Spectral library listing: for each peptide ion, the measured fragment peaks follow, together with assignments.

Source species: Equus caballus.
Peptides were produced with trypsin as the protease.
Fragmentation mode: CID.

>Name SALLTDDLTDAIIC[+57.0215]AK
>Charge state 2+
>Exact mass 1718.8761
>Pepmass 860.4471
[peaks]
<86.096, 100.0> imm. L/I
<102.055, 15.3>
<120.080, 33.1>
<129.100, 16.4> y1-H2O+
<197.128, 31.8>
<201.087, 24.2>
<227.178, 11.8>
<245.127, 24.0>
<272.160, 83.7> b3+
<300.156, 25.9> internal DAI
<301.153, 26.9>
<332.105, 13.5>
<340.221, 18.0>
<367.231, 24.5> b4-H2O+
<373.210, 12.0>
<378.178, 50.4> y3+
<385.237, 12.9> b4+
<411.216, 13.6>
<413.229, 11.5>
<424.174, 39.0>
<458.296, 15.1>
<491.259, 40.9> y4+
<502.702, 17.8>
<505.261, 21.3>
<507.260, 14.1>
<545.232, 14.3>
<557.327, 13.3>
<605.340, 16.9>
<630.314, 12.3>
<639.316, 11.6>
<675.388, 12.4> y6+
<678.265, 32.2>
<678.367, 21.1>
<716.357, 22.2> b7+
<722.382, 18.7>
<724.856, 31.1> y13++
<738.383, 13.2>
<772.421, 19.9>
<781.415, 13.0> y14++
<785.430, 13.2>
<790.411, 35.2> y7+
<812.431, 11.9>
<829.375, 14.3>
<829.444, 17.4> b8+
<844.422, 15.1>
<848.405, 20.3>
<850.469, 12.6>
<850.941, 15.7>
<852.386, 13.0>
<852.729, 14.0>
<855.052, 21.2>
<888.408, 14.2>
<891.474, 19.3> y8+
<892.442, 15.4>
<1071.548, 12.0>
<1073.507, 15.0>
<1116.407, 23.6>
<1119.568, 24.4> y10+
<1177.046, 14.9>
<1205.634, 11.3>
<1206.618, 24.5>
<1234.587, 22.4> y11+
<1305.638, 15.6>
<1335.642, 26.5> y12+
Confidence in the match: confident